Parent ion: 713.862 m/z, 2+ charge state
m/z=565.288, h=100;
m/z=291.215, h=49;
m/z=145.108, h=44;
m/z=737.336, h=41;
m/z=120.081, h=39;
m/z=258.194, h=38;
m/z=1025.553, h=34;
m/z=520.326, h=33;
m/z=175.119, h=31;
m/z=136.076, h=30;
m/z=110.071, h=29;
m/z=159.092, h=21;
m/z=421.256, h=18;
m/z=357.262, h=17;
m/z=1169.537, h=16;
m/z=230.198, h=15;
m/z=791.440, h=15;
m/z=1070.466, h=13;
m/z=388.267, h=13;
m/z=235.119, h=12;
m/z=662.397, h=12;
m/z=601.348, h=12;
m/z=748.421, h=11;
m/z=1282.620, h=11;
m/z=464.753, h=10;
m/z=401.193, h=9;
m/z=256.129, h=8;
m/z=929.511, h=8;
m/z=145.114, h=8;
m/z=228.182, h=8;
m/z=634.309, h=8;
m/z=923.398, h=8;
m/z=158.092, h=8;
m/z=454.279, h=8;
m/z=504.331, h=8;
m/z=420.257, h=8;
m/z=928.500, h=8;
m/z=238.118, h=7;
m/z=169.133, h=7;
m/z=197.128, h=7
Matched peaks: 120.081: F immonium, 145.108: cleaved tag, 158.092: y1-NH3+, 159.092: W immonium, 175.119: y1+, 230.198: a1+, 258.194: b1+, 357.262: b2+, 401.193: y3-NH3+, 504.331: b3+, 565.288: y4+, 737.336: y6+, 923.398: y8+, 1070.466: y9+, 1169.537: y10+
Peptide call: [+144.1021]-IVFADGN[+0.9840]FWGR
Reliability: 0.99
Other possibilities: none in contention
Modified residues: an iTRAQ 4-plex tag on the N-terminus and deamidation on N7; Molecular formula: C65[13C]3H95N16[15N]O17; Calculated monoisotopic mass: 1425.7163 Da; Explained intensity: 52%; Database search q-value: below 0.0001; Organism: Mus musculus; Order not fixed by the main ion series: A4-D5, G6-N7, F8-G10

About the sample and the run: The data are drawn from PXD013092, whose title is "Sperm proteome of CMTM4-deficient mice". The sample was prepared from Mus musculus. Conditions of this sample: material: sperm; itraq mix: Cmtm4 knockout and wild type. Protease used: trypsin. MS used: Q Exactive.